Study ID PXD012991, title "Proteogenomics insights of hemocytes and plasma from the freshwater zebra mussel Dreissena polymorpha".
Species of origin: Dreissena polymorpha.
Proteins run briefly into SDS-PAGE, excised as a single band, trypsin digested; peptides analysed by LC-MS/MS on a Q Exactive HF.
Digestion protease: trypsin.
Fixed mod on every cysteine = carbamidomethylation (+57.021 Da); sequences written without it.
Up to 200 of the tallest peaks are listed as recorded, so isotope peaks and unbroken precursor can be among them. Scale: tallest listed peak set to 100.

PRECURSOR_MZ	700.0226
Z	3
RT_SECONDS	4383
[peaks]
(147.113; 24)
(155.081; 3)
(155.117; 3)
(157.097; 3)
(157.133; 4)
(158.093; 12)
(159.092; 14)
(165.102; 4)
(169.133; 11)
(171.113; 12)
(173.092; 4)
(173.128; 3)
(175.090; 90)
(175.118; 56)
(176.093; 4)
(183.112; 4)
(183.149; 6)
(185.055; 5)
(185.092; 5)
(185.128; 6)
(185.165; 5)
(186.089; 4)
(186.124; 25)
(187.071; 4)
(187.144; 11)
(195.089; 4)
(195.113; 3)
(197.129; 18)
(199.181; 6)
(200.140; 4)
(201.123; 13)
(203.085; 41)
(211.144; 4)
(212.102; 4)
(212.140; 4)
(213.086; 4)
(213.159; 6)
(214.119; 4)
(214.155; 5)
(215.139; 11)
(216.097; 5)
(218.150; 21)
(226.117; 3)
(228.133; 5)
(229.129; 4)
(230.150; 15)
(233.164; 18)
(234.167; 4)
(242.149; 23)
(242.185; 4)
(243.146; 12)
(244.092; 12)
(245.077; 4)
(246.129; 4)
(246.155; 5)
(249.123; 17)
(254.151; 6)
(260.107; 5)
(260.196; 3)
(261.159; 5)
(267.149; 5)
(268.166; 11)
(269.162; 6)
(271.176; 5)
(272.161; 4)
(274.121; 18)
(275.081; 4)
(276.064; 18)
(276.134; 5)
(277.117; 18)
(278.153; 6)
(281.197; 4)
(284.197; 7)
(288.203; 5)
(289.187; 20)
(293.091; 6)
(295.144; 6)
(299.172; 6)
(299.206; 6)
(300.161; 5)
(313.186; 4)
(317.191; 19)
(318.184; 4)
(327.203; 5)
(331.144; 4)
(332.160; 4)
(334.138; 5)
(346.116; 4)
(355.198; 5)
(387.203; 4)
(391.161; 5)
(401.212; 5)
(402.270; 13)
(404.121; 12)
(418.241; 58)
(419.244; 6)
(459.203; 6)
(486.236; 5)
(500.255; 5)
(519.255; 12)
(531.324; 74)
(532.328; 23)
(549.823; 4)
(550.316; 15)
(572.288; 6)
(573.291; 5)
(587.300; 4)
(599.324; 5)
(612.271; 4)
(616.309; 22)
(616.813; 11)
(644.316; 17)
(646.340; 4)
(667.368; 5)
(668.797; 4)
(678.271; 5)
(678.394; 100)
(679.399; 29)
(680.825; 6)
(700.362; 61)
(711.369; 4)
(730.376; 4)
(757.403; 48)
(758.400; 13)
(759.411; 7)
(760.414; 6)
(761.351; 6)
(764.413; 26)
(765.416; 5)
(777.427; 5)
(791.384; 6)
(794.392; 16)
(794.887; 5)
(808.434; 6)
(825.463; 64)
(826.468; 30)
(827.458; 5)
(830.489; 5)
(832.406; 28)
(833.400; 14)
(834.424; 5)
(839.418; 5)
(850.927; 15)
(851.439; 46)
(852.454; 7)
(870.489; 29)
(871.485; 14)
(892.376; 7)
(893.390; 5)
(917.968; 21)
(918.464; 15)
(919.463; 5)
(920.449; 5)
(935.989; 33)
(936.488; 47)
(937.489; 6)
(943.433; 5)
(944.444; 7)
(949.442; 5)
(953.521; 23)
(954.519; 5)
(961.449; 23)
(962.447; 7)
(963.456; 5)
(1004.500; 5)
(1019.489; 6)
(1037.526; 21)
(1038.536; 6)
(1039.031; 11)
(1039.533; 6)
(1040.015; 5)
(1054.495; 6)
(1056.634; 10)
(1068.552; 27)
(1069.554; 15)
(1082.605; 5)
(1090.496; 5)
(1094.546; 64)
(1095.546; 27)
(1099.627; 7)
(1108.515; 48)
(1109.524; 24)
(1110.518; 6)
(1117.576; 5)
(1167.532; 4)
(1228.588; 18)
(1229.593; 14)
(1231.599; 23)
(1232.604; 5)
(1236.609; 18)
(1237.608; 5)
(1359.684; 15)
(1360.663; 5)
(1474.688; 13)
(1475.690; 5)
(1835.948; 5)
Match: GKLCGGALLCDQFFITAAR [firm]
Mods: only the fixed ones; Molecular formula: C92H148N26O26S2; Theoretical neutral mass: 2097.0500 Da; Error: -1.9 ppm; Share of listed intensity explained: 36%; Bond coverage: 14 of 18; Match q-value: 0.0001; Measured neutral mass: 2097.046 Da; Residues the ladder does not order: G1-K2, C4-A7
Labelled peaks: 175.12 (y1), 246.16 (y2), 317.19 (y3), 418.24 (y4), 531.32 (y5), 678.39 (y6), 825.46 (y7), 953.52 (y8), 1068.55 (y9), 1228.59 (y10), 186.12 (b2), 299.21 (b3), 644.32 (b7), 757.40 (b8), 870.49 (b9), 158.09 (y1-NH3), 229.13 (y2-NH3), 300.16 (y3-NH3), 401.21 (y4-NH3), 808.43 (y7-NH3), 936.49 (y8-NH3), 281.20 (b3-H2O), 832.41 (b15-NH3++), 186.09 (internal GGA), 242.15 (internal GAL), 275.08 (internal CGG), 299.17 (internal GGAL), 331.14 (internal LCG), 346.12 (internal CGGA), 391.16 (internal DQF), 404.12 (internal CDQ), 419.24 (y4 iso1), 532.33 (y5 iso1), 679.40 (y6 iso1), 758.40 (b8 iso1), 826.47 (y7 iso1), 871.49 (b9 iso1), 937.49 (y8-NH3 iso1), 954.52 (y8 iso1), 1069.55 (y9 iso1), 1229.59 (y10 iso1)